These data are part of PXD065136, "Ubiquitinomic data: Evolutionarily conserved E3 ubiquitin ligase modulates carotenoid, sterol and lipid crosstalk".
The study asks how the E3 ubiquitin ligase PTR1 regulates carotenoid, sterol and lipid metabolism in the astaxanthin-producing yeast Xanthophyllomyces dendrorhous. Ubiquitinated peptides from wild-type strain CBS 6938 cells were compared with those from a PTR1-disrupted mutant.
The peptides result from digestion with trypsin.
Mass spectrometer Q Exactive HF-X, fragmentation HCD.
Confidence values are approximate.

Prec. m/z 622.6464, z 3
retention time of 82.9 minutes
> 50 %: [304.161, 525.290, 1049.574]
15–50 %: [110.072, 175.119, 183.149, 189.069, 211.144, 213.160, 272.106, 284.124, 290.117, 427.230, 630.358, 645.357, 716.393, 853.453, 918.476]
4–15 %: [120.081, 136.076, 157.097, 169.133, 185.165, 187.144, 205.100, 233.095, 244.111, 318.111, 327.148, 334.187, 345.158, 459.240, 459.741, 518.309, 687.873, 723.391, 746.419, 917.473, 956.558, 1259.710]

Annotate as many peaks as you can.
y1 175.12 | y2 304.16 | y5 645.36 | y6 716.39 | y7 853.45 | y7++ 427.23 | y9 1049.57 | y9++ 525.29 | y11 1259.71 | y11++ 630.36 | y12++ 687.87 | y13++ 723.39 | b2 189.07 | b3 290.12 | b3-H2O 272.11 | PI-CO internal 183.15 | TM-CO internal 205.10 | PI internal 211.14 | TM internal 233.10 | ADP internal 284.12 | MAD internal 318.11 | PVH internal 334.19 | PVHAI internal 518.31 | H immonium 110.07

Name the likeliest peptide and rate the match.
MGTMADPIPVHAIIDER (prob. 0.99)

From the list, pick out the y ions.
y1, y2, y5, y6, y7, y9, y11, y12 and y13.

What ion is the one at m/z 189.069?
The ion observed at m/z 189.069 is b2. It represents the first 2 residues (MG), charge 1+.

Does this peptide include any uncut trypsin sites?
No site was missed.